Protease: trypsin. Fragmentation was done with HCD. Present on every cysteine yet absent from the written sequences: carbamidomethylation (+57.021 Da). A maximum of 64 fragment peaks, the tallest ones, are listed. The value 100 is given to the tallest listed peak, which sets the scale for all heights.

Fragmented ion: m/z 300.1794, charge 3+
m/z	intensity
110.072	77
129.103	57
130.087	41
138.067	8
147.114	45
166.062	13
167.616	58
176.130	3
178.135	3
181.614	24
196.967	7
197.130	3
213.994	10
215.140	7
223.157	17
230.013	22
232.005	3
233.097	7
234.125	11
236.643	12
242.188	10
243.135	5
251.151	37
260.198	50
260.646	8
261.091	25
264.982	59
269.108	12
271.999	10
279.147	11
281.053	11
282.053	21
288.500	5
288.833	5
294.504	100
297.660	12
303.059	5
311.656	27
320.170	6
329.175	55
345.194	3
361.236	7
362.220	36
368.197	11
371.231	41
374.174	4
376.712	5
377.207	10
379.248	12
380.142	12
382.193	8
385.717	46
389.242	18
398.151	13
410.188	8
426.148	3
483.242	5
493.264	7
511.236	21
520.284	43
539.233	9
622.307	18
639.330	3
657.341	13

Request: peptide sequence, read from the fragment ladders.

The neutral mass calculated from the precursor m/z 300.1794 and charge 3+ is 897.516 Da.

We read the y series from the C-terminus, starting from water plus a proton (19.018):
y1 147.114: +128.096 = K
y2 260.198: +113.084 = L/I
y3 389.242: +129.044 = E
y4 520.284: +131.042 = M
y5 657.341: +137.057 = H
The last y ion falls 241.18 short of MH+, which corresponds to tentatively K + L/I, order unknown

Here is the b series, read from the N-terminus and starting from a proton (1.007):
b2 242.188: +241.181 = tentatively K + L/I, order unknown
b3 379.248: +137.060 = H
b5 639.330: +260.082 = tentatively E + M, order unknown
Subtract the last b ion from the whole peptide (MH+, less water): 241.18 = tentatively K + L/I, order unknown

These singly charged ions give only part of the sequence: {241.181}HMELK. Read L as L or I.

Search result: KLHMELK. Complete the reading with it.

The gap of 241.181 is KL, calculated 241.179.
Calculated mass 897.511 Da; observed 897.516 Da.

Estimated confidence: near certain, 99%
Assignments: 110.07 imm. H, 129.10 y1-18, 130.09 y1-17, 147.11 y1, 181.61 b3-17^2, 215.14 EL-28 internal, 223.16 LH-28 internal, 233.10 ME-28 internal, 242.19 b2, 243.14 EL internal, 251.15 LH internal, 260.20 y2, 260.65 y4^2, 261.09 ME internal, 269.11 HM internal, 294.50 parent-17^3, 311.66 b5-17^2, 320.17 b5^2, 329.18 y5^2, 361.24 b3-18, 362.22 b3-17, 368.20 b6-17^2, 371.23 y3-18, 374.17 MEL internal, 376.71 b6^2, 377.21 y6-17^2, 379.25 b3, 380.14 HME-18 internal, 382.19 LHM internal, 385.72 y6^2, 389.24 y3, 398.15 HME internal, 493.26 b4-17, 511.24 LHME internal, 520.28 y4, 622.31 b5-17, 639.33 b5, 657.34 y5